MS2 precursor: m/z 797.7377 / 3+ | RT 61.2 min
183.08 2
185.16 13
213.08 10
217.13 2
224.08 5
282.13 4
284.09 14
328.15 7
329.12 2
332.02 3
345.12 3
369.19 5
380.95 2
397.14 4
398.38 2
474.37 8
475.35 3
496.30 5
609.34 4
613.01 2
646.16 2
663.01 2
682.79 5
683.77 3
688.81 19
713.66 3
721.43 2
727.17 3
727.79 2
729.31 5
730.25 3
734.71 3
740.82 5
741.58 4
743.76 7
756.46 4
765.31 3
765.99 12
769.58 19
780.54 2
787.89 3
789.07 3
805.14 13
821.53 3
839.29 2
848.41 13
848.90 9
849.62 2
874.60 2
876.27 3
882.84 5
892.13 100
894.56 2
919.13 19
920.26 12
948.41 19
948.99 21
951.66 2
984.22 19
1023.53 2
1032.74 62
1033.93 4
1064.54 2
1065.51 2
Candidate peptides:
1) IVDPAISSAGPAGSYRPYDEGLR | 0.99
Molecular formula: C105H163N29O35 | Error: +1.9 ppm | Bonds covered: 11 of 22 | Protein: Lysosomal alpha-glucosidase (Gaa, P70699) | Protein's organism: Mus musculus | Cleavage: one end was not made by the enzyme | Order not fixed by the main ion series: I1-V2, P11-D19, G21-R23
Assigned peaks:
183.08 2 unassigned
185.16 13 a2
213.08 10 b2
217.13 2 unassigned
224.08 5 unassigned
282.13 4 unassigned
284.09 14 unassigned
328.15 7 unassigned
329.12 2 unassigned
332.02 3 unassigned
345.12 3 y3
369.19 5 unassigned
380.95 2 unassigned
397.14 4 unassigned
398.38 2 unassigned
474.37 8 y4
475.35 3 y4 iso1
496.30 5 b5
609.34 4 b6
613.01 2 unassigned
646.16 2 unassigned
663.01 2 unassigned
682.79 5 unassigned
683.77 3 unassigned
688.81 19 y20+++
713.66 3 unassigned
721.43 2 unassigned
727.17 3 unassigned
727.79 2 unassigned
729.31 5 unassigned
730.25 3 unassigned
734.71 3 unassigned
740.82 5 y13++
741.58 4 unassigned
743.76 7 unassigned
756.46 4 unassigned
765.31 3 unassigned
765.99 12 unassigned
769.58 19 y14++
780.54 2 unassigned
787.89 3 unassigned
789.07 3 unassigned
805.14 13 y15++
821.53 3 unassigned
839.29 2 unassigned
848.41 13 y16++
848.90 9 unassigned
849.62 2 unassigned
874.60 2 unassigned
876.27 3 unassigned
882.84 5 unassigned
892.13 100 y17++
894.56 2 unassigned
919.13 19 unassigned
920.26 12 unassigned
948.41 19 y18++
948.99 21 unassigned
951.66 2 unassigned
984.22 19 y19++
1023.53 2 unassigned
1032.74 62 y20++
1033.93 4 unassigned
1064.54 2 unassigned
1065.51 2 unassigned

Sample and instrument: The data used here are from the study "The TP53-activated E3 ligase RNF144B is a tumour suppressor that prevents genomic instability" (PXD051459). The sample derives from Mus musculus. Experimental condition: material: oncogene-expressing (E1A, HRas G12V) mouse embryonic fibroblasts; genotype: Rnf144b knockdown (shRNA); medium: DMEM with 10% FBS. The protease used was trypsin. Run on Orbitrap Eclipse, fragmented with HCD. Fragments were measured at unit resolution, so match them within 0.5 m/z.